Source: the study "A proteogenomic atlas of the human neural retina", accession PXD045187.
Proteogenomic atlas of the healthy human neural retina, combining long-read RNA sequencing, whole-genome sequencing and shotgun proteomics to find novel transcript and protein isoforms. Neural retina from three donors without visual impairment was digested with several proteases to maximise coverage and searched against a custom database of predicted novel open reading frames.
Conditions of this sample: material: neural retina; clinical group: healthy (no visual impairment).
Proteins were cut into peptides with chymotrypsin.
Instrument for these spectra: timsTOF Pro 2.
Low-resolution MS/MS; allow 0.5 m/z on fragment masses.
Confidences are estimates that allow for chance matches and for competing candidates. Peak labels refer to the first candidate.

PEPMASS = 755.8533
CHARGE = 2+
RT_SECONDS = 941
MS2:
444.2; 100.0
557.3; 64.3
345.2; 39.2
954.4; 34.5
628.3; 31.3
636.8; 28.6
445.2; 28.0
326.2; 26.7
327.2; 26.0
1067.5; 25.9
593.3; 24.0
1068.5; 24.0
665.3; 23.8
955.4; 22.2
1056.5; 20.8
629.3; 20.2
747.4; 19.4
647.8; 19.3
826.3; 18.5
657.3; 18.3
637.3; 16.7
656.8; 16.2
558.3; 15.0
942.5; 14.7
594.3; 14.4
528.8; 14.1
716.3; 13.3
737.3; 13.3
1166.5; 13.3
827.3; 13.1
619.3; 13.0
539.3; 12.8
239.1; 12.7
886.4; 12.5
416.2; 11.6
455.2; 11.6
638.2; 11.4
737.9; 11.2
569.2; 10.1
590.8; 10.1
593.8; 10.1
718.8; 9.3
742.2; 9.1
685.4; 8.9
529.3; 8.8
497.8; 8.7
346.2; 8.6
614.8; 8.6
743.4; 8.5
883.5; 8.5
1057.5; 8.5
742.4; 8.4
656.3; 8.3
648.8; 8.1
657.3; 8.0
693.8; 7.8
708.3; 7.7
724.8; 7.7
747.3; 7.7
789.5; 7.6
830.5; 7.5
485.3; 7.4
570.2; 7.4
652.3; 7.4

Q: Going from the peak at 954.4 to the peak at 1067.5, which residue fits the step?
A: The spacing of 113.1 matches leucine or isoleucine (L/I), whose residue mass is 113.1.

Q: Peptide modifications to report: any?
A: No, none.

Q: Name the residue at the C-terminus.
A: Tyrosine, Y.

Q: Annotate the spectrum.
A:
239.1: y(2) +GY
326.2: y(3) +S
455.2: y(4) +E
569.2: y(5) +N
826.3: y(7) +QE
954.4: y(8) +K
1067.5: y(9) +I
1166.5: y(10) +V
647.8: y(11)^2 +Q
345.2: b(3) +DTQ
444.2: b(4) +V
557.3: b(5) +I
685.4: b(6) +K
942.5: b(8) +QE
1056.5: b(9) +N
539.3: b(5)-18
416.2: a(4)
529.3: a(5)
445.2: b(4) M+1
558.3: b(5) M+1
955.4: y(8) M+1
1057.5: b(9) M+1

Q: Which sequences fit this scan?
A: DTQVIKQENESGY
Estimated probability: 0.99
Not ruled out: none found

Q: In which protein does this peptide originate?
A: Heterogeneous nuclear ribonucleoprotein U-like protein 1 (HNRNPUL1, Q9BUJ2), residues 112 to 124.

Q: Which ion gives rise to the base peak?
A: The peak at m/z 444.2 is assigned to b(4), which represents the first 4 residues (DTQV), charge 1+.